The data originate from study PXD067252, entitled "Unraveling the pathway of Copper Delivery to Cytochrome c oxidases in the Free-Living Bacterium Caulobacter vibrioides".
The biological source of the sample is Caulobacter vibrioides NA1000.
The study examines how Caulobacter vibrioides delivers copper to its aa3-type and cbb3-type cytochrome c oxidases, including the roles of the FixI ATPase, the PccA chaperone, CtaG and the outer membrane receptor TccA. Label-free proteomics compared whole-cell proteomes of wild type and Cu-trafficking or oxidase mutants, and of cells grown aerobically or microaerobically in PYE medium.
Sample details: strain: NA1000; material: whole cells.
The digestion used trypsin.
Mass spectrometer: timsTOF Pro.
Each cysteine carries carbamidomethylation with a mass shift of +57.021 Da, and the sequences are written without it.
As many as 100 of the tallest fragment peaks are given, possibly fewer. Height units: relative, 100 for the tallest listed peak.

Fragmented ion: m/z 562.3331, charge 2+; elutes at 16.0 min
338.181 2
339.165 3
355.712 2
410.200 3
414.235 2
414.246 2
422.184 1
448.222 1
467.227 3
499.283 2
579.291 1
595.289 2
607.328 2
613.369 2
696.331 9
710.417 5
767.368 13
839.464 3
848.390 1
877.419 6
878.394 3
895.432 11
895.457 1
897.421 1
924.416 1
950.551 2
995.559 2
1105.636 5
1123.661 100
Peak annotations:
m/z 355.71: y_6^2
m/z 414.25: b_3
m/z 499.28: y_4-17
m/z 613.37: y_5
m/z 710.42: y_6
m/z 839.46: y_7
m/z 995.56: y_8
m/z 1123.66: parent
Proposed sequence: KREPPVLER (prob. 0.90)
Modified residues: none
Monoisotopic mass: 1122.6509 Da
Precursor mass error: +0.6 ppm
Explained intensity: 62%
Neutral mass: 1122.652 Da